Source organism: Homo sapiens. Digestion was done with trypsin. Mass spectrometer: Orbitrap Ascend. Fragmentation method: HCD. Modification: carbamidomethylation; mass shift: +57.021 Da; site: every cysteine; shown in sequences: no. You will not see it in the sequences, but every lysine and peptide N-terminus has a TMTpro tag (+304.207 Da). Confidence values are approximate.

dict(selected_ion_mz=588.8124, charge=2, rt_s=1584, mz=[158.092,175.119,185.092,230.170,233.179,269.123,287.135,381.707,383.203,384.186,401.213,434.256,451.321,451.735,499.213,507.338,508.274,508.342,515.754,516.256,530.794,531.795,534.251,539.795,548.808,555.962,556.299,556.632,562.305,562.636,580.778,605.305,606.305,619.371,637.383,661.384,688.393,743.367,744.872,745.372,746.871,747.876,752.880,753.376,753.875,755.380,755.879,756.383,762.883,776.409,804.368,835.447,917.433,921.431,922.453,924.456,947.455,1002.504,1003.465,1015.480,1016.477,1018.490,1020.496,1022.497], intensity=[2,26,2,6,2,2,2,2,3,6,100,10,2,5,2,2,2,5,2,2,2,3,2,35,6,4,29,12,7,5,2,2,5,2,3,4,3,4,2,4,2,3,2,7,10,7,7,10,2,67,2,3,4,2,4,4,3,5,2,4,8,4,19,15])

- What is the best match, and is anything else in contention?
  - EQVDPER (high, 95%)

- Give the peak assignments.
  y3: 401.21
b4: 776.41
y1: 175.12
b1: 434.26
y3-NH3: 384.19
b6: 1002.50
b3: 661.38
y6: 743.37
y3-H2O: 383.20
y2-NH3: 287.14
y1-NH3: 158.09
y4-NH3: 499.21

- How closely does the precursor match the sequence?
  That is an error of -0.4 ppm, since the calculated m/z is 588.8126.

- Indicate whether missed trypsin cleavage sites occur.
  It has none.

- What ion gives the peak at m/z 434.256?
  The peak at m/z 434.256 is the ion b1, which here means the first residue (E), charge 1+.